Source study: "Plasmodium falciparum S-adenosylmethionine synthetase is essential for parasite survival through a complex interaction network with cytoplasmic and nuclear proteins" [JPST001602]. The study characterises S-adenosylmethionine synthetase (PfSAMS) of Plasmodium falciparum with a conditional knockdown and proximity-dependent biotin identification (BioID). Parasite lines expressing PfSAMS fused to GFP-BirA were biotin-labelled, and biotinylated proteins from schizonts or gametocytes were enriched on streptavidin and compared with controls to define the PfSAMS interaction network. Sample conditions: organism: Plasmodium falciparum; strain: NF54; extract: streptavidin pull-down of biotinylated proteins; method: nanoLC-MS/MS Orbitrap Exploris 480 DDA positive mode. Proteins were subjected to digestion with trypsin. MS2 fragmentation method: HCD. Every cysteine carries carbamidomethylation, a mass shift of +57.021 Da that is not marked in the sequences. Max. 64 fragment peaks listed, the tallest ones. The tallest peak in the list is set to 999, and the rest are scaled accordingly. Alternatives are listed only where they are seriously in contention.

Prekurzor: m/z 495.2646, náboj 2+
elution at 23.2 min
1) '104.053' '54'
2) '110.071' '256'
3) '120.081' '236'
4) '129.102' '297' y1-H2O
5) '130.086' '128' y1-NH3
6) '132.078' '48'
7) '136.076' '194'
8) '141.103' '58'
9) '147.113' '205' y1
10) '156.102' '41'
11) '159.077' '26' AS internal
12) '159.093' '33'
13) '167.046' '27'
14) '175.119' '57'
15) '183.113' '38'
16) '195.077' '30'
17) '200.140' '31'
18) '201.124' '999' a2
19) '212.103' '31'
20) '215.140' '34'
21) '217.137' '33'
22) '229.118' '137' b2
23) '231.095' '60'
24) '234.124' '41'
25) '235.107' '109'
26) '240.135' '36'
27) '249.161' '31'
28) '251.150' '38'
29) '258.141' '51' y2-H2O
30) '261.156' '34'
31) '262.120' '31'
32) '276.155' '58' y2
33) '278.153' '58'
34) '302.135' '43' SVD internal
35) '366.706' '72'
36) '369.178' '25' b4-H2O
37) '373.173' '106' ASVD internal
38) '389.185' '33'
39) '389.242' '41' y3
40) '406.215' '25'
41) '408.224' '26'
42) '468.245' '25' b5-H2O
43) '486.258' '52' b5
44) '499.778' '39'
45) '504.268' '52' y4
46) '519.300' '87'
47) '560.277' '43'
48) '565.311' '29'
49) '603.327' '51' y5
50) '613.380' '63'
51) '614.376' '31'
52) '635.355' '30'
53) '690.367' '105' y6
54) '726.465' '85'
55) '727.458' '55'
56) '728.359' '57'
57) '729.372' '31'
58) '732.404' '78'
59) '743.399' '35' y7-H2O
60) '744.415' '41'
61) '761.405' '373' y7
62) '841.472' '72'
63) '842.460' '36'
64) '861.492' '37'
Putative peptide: DIASVDIEK [0.99]
Elemental formula: C42H72N10O17 | Calculated monoisotopic mass: 988.5077 Da | Error: +7.0 ppm | Backbone bonds with an ion: 7 of 8 | Order taken from the database: D1-I2